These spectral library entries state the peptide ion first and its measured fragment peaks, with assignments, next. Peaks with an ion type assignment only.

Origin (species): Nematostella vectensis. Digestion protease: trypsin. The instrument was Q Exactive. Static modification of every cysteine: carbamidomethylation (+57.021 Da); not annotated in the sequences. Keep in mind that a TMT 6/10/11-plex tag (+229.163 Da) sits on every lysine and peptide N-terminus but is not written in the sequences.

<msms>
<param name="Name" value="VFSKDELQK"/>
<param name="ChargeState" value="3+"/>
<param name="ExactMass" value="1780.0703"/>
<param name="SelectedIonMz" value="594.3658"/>
<mz_values>230.1696 1035.6212 376.2748 1452.8420 329.2373 301.2426 1164.6632 746.4589 504.3331 617.4166 120.0808 476.3056 1305.7750 1405.8052 1277.7452 861.4832</mz_values>
<intensity_values>100.0 31.2 26.1 25.9 19.1 16.4 14.3 14.2 10.9 9.9 9.8 8.8 8.5 6.9 5.9 5.3</intensity_values>
<ann>"whole tag" "b5" "y1" "y8" "b1" "a1" "b6" "y4" "y2" "y3" "immonium F" "b2" "y7" "b8" "b7" "y5"</ann>
</msms>
Estimated probability: 99%

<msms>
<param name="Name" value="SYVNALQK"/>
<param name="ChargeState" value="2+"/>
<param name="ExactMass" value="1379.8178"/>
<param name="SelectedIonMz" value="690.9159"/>
<mz_values>230.1692 376.2742 764.4100 480.2634 317.2006 504.3322 802.4942 693.3735 579.3315 877.4940 617.4161 1005.5547 688.4519 452.2692 901.5621 1064.6284 551.3370 289.2058 736.4157 487.3059 136.0751 665.3801 849.5003 462.2545</mz_values>
<intensity_values>100.0 43.8 34.2 33.9 30.4 28.3 27.8 26.8 25.8 21.8 17.6 15.2 14.8 13.0 11.9 11.2 10.9 7.8 6.9 5.3 4.7 3.8 3.6 3.4</intensity_values>
<ann>"whole tag" "y1" "b5" "b2" "b1" "y2" "y5" "b4" "b3" "b6" "y3" "b7" "y4" "a2" "y6" "y7" "a3" "a1" "a5" "y2-NH3" "immonium Y" "a4" "a6" "b2-H2O"</ann>
</msms>
Estimated probability: 99%